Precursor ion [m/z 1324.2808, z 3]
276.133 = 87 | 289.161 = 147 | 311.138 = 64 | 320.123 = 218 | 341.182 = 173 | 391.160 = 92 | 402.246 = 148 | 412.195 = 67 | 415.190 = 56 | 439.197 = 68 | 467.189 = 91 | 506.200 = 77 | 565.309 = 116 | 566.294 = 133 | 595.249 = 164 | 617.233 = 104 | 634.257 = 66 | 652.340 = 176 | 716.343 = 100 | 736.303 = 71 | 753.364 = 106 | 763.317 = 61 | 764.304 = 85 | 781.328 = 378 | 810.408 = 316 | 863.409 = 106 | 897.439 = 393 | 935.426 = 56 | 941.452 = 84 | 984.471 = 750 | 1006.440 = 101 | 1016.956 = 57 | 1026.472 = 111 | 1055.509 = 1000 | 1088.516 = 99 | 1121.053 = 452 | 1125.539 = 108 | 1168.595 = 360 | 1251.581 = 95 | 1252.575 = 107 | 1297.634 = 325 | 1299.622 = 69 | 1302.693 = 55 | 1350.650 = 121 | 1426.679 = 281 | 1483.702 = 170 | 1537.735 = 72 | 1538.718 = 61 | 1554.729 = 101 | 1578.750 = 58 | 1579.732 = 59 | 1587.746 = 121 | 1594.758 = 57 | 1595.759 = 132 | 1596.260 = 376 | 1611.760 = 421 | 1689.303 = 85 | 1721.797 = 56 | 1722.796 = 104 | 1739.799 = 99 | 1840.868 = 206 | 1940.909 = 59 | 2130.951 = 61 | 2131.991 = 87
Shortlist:
#1 GFDFQWPQPDKPMFFYVTQGQEEIASSGTSYLNR 0.99
Modified residues: none; Molecular formula: C182H256N44O55S; Monoisotopic mass: 3969.8308 Da; Precursor mass error: -2.6 ppm; Bond coverage: 21 of 33; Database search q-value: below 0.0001; Order not shown by the fragments: G1-D3, P7-Q8, P9-F14, F15-V17, G28-T29, N33-R34
What each peak is: y10 1055.51, y9 984.47, y15 1611.76, y8 897.44, b6 781.33, y28++ 13C 1596.26, y11 1168.60, y12 1297.63, y7 810.41, y13 1426.68, b3 320.12, y17 1840.87, y5 652.34, internal PDK 341.18, b5 595.25, y3 402.25, y2 289.16, internal PQPDK 566.29, y28++ 1595.76, y4 565.31, y20++ 1125.54, y16-NH3 1722.80, b8 1006.44, y14 1554.73, internal PDKPMF 716.34, y16 1739.80, internal DFQ 391.16, b4 467.19, internal FQ 276.13, b6-NH3 764.30, a4 439.20, internal QWP 412.20, internal FY 311.14, y27-NH3++ 1538.72, b6-H2O 763.32, internal TQGQ 415.19

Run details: The study covers Homo sapiens and Mus musculus. Cleavage enzyme: trypsin. What were the spectra measured on? Q Exactive.